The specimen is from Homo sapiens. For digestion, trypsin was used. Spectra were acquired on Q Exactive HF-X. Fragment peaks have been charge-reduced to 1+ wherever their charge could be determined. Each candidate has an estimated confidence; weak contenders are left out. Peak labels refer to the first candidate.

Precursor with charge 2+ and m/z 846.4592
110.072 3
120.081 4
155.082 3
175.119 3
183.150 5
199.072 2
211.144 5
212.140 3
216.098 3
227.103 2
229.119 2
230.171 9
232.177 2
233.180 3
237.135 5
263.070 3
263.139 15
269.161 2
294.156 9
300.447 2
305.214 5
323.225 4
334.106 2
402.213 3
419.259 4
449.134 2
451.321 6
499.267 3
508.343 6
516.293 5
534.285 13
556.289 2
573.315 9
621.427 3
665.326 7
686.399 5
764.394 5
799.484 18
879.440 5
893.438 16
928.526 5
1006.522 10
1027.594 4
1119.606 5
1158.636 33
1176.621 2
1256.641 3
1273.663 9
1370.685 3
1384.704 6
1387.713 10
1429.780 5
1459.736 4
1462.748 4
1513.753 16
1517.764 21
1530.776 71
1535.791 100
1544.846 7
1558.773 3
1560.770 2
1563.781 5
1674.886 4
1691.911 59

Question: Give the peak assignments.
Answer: y2 (263.139), y4 (516.293), y5 (573.315), y6 (686.399), y7 (799.484), y8 (928.526), y9 (1027.594), y10 (1158.636), b1 (419.259), b2 (534.285), b3 (665.326), b4 (764.394), b5 (893.438), b6 (1006.522), b7 (1119.606), b8 (1176.621), b10 (1429.780), y3-NH3 (402.213), y4-NH3 (499.267), y5-NH3 (556.289), parent (1691.911), imm F (120.081), whole tag (305.214)

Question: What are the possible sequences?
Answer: (tmtpro)-NDMVELLGPRPF 99%

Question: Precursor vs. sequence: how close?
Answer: The error is +0.1 ppm relative to the theoretical m/z of 846.4591.

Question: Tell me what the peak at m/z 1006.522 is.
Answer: The ion b6 gives the peak at m/z 1006.522; it corresponds to the first 6 residues (NDMVEL), charge 1+.

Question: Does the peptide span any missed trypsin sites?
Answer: The peptide contains none.

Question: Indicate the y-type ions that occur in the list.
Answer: y2, y4, y5, y6, y7, y8, y9 and y10.